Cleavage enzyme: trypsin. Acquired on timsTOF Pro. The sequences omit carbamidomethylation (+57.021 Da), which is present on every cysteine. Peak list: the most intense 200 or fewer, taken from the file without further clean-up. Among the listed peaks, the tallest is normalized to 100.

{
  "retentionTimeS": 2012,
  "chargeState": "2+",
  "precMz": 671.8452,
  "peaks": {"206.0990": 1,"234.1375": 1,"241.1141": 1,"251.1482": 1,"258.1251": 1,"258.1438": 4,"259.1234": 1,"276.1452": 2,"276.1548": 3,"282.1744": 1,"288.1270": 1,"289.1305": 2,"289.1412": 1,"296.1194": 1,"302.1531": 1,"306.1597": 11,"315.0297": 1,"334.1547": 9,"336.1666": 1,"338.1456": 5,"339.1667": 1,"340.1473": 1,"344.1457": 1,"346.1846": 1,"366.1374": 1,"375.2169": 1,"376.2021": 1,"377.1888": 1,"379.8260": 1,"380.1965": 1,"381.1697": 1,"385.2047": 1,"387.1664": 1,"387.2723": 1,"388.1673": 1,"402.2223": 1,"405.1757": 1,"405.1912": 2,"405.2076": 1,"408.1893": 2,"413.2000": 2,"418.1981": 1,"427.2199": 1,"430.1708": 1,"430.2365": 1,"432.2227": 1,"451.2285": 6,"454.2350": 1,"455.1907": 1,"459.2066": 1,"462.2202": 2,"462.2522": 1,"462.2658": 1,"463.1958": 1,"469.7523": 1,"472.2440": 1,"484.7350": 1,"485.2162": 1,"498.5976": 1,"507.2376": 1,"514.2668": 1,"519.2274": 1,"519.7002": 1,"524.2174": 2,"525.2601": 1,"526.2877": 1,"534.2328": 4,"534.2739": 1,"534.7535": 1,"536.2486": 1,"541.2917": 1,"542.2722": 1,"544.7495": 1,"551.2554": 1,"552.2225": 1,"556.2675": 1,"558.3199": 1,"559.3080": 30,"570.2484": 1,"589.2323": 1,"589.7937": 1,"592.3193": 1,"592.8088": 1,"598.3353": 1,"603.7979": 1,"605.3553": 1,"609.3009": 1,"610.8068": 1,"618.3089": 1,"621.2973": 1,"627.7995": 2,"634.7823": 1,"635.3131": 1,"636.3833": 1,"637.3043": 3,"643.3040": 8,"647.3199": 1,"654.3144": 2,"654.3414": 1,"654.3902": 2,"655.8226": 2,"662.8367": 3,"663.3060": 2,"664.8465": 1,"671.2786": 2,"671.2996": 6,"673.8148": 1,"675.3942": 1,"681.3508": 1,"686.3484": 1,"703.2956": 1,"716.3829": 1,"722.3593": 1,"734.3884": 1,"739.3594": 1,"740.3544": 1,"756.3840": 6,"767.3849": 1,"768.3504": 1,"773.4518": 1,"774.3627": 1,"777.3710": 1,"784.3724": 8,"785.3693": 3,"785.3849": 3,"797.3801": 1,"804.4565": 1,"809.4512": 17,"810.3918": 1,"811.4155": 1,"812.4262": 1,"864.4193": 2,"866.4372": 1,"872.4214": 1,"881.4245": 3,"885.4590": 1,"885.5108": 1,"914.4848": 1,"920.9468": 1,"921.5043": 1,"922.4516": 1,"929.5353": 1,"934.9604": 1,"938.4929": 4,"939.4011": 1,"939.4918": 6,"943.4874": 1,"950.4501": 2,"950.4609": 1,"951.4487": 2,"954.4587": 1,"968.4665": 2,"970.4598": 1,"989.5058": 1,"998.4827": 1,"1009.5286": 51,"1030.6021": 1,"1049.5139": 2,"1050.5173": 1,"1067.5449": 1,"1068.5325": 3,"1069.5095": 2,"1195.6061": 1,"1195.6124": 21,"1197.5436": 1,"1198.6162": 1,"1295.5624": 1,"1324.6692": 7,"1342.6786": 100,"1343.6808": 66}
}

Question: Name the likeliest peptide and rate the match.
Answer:
1) FWAEHLPSVEK (confident, 99%)

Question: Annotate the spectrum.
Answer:
y2 +EK: 276.1548
y4 +SV: 462.2522
y5 +P: 559.3080
y7 +HL: 809.4512
y8 +E: 938.4929
y8(2+): 469.7523
y9 +A: 1009.5286
y10 +W: 1195.6124
b2 +FW: 334.1547
b3 +A: 405.1912
b4 +E: 534.2328
b6 +HL: 784.3724
b7 +P: 881.4245
b8 +S: 968.4665
b8(2+): 484.7350
b9(2+) +V: 534.2739
y2-H2O: 258.1438
y5-H2O: 541.2917
b8-H2O: 950.4501
b9-H2O: 1049.5139
b9-H2O(2+): 525.2601
a2: 306.1597
a6: 756.3840
p-H2O(2+): 662.8367
p: 1342.6786
HL internal: 251.1482
WA internal: 258.1251
AEH internal: 338.1456
WAE internal: 387.1664
PSVE internal: 413.2000
AEHL internal: 451.2285
b6 iso1: 785.3693
b8-H2O iso1: 951.4487
b9-H2O iso1: 1050.5173
p iso1: 1343.6808

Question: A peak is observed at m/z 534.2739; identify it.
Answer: That's b9(2+) at m/z 534.2739, in other words the first 9 residues (FWAEHLPSV), charge 2+.

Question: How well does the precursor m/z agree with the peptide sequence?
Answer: Calculated m/z: 671.8431; error: +3.1 ppm.

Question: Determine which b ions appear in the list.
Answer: b2, b3, b4, b6, b7, b8 and b9.